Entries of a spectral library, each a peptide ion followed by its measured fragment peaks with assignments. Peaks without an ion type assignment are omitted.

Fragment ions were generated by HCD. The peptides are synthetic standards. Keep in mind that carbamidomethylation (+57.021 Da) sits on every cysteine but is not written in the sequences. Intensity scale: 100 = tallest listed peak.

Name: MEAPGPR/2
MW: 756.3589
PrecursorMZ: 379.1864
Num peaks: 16
104.0530 2 immonium M
201.0871 1 int(EA)
213.6265 12 y4 2+
233.0952 40 a2
249.1450 10 y5 2+
261.0901 77 b2
329.1929 5 y3
332.1271 30 b3
370.1797 3 parent-H2O 2+
370.6743 5 parent-NH3 2+
409.2190 2 y4-NH3
426.2454 90 y4
480.2571 1 y5-NH3
497.2826 100 y5
608.3153 3 y6-H2O
626.3254 45 y6
Confidence: 0.98

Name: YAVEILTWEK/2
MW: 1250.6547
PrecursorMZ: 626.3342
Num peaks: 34
136.0758 46 immonium Y
143.1179 2 int(AV-CO)
147.1128 5 y1
171.1127 2 int(AV)
201.1234 7 int(VE-CO)
207.1127 62 a2
229.1183 20 int(VE)
235.1076 100 b2
258.1446 3 y2-H2O
276.1550 6 y2
300.1555 4 int(AVE)
334.1760 18 b3
342.2024 5 int(VEI)
413.2401 3 int(AVEI)
435.2241 4 a4
462.2344 16 y3
463.2194 16 b4
500.2795 2 y8-H2O 2+
509.2847 8 y8 2+
530.2576 2 int(LTWE)
548.3080 4 a5
563.2822 31 y4
576.3015 6 b5
617.3284 2 parent-H2O 2+
617.8236 3 parent-NH3 2+
658.3554 2 y5-H2O
676.3660 39 y5
689.3838 2 b6
789.4506 46 y6
900.4828 6 y7-H2O
918.4929 69 y7
999.5472 2 y8-H2O
1017.5616 69 y8
1088.5989 20 y9
Confidence: 0.99

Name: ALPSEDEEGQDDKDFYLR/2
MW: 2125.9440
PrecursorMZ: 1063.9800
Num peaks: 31
175.1188 2 y1
185.1281 1 b2
288.2045 1 y2
429.1609 3 int(PSED)
451.2688 2 y3
598.3357 7 y4
613.2841 2 b6
713.3715 2 y5
742.3288 2 b7
757.8408 1 y12 2+
815.3588 3 y13 2+
841.4530 5 y6
871.3666 3 b8
956.4765 6 y7
962.9184 3 y16-H2O 2+
963.4051 4 y16-NH3 2+
971.9203 100 y16 2+
1028.4630 2 y17 2+
1054.4983 2 y8-NH3
1054.9778 17 parent-H2O 2+
1056.4589 3 b10
1071.5188 3 y8
1171.4729 4 b11
1256.5862 6 y10
1286.5072 3 b12
1385.6523 3 y11
1414.5851 1 b13
1514.6685 3 y12
1529.6449 5 b14
1629.6932 1 y13
1952.8334 1 b17
Confidence: 0.99